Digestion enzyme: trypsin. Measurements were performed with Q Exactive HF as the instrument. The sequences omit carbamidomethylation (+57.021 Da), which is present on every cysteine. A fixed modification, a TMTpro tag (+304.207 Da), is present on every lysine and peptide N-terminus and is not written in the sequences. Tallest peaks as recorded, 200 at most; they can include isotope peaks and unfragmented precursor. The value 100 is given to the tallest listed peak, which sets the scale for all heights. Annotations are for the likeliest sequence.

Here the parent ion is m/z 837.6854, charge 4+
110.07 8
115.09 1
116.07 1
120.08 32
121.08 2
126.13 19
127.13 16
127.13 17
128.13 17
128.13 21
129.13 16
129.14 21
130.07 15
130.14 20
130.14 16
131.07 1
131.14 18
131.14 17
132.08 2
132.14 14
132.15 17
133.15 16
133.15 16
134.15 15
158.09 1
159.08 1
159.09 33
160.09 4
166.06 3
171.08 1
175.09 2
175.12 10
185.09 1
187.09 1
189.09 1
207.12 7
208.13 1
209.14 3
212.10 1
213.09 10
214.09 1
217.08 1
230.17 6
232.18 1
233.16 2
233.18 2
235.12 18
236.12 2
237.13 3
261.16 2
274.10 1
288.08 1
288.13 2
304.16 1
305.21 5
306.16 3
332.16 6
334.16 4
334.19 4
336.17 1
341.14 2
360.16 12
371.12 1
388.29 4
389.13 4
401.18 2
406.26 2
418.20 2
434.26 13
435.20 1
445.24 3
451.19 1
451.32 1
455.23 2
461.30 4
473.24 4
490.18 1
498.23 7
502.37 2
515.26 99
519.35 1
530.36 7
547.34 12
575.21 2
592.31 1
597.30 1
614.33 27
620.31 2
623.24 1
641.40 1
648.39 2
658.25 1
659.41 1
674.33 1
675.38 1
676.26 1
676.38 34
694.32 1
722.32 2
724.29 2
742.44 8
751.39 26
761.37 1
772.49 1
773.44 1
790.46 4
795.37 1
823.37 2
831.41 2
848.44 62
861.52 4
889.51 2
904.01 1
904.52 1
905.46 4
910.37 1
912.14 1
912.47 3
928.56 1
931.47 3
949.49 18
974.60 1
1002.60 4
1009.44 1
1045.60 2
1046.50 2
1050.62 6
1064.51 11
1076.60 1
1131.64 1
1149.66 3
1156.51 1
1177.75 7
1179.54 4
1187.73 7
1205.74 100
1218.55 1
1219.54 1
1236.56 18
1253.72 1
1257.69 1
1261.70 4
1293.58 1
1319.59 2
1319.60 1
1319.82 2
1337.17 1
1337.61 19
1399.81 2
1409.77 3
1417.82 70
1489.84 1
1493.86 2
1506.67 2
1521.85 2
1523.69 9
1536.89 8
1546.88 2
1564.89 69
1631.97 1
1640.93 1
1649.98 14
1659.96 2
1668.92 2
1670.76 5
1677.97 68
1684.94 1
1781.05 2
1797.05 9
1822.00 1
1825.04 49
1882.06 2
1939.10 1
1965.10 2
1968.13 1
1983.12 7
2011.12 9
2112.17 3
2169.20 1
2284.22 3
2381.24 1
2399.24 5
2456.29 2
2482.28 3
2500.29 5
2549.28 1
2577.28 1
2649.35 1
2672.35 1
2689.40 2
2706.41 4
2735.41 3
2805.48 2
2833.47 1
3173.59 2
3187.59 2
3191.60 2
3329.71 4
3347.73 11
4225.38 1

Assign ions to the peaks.
1205.74 [b5+], 515.26 [y4+], 1417.82 [b7+], 1564.89 [b8+], 1677.97 [b9+], 848.44 [y7+], 1825.04 [b10+], 676.38 [b3+], 159.09 [immonium W], 120.08 [immonium F], 614.33 [y5+], 751.39 [y6+], 129.14 [reporter ion], 128.13 [reporter ion], 130.14 [reporter ion], 126.13 [reporter ion], 1337.61 [y12+], 949.49 [y8+], 1236.56 [y11+], 131.14 [reporter ion], 235.12 [int. PH], 127.13 [reporter ion], 132.15 [reporter ion], 128.13 [reporter ion], 131.14 [reporter ion], 127.13 [reporter ion], 133.15 [reporter ion], 129.13 [reporter ion], 130.14 [reporter ion], 133.15 [reporter ion], 134.15 [reporter ion], 1649.98 [a9+], 132.14 [reporter ion], 434.26 [b1+], 547.34 [b2+], 360.16 [int. PDF], 3347.73 [parent+], 1064.51 [y9+], 213.09 [int. PD], 175.12 [y1+], 1797.05 [a10+], 2011.12 [b11+], 1523.69 [y13+], 1536.89 [a8+], 742.44 [int. PKPD], 110.07 [immonium H], 498.23 [y4-NH3+], 1187.73 [b5-H2O+], 530.36 [int. PK], 1177.75 [a5+], 207.12 [int. PH-CO], 1983.12 [a11+], 2500.29 [b16+], 2399.24 [b15+], 1670.76 [y14+], 305.21 [tag ion], 1179.54 [y10+], 389.13 [int. TGDD], 160.09 [immonium W 13C], 334.19 [int. PHV], 1002.60 [int. PKPDFI], 334.16 [int. FW], 473.24 [int. PDFI], 306.16 [int. FW-CO], 2112.17 [b12+], 237.13 [int. HV], 209.14 [int. HV-CO], 2284.22 [b14+], 2482.28 [b16-H2O+], 931.47 [y8-H2O+], 1506.67 [y13-NH3+], 121.08 [immonium F 13C], 648.39 [a3+], 1319.59 [y12-H2O+], 236.12 [int. PH 13C], 418.20 [y3+], 1659.96 [b9-H2O+], 1046.50 [y9-H2O+], 889.51 [int. PKPDF], 620.31 [int. PDFIF], 233.16 [int. FI-CO], 401.18 [y3-NH3+], 288.13 [int. WT], 831.41 [y7-NH3+], 3173.59 [b22+], 502.37 [int. PK-CO], 341.14 [int. PNE], 1399.81 [b7-H2O+], 261.16 [int. FI], 2805.48 [a19+], 406.26 [a1+], 1546.88 [b8-H2O+], 519.35 [a2+], 304.16 [y2+], 772.49 [int. IEPK], 2833.47 [b19+], 212.10 [int. PN], 336.17 [int. TPH], 597.30 [y5-NH3+], 274.10 [int. TGD], 659.41 [int. EPK], 435.20 [int. FWT], 185.09 [int. PD-CO], 451.19 [int. DTPH], 159.08 [int. TG], 1218.55 [y11-H2O+], 1219.54 [y11-NH3+], 214.09 [int. PD 13C], 217.08 [int. DT], 641.40 [int. EPK-H2O], 2381.24 [b15-H2O+], 773.44 [b4+], 288.08 [int. GDD], 674.33 [int. PHVPNE], 904.01 [b10-H2O++], 208.13 [int. PH-CO 13C], 158.09 [y1-NH3+], 912.14 [b18+++], 189.09 [int. DT-CO], 2672.35 [y20+], 2169.20 [b13+]

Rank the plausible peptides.
EIEPKPDFIFWTGDDTPHVPNER (confidence 99%)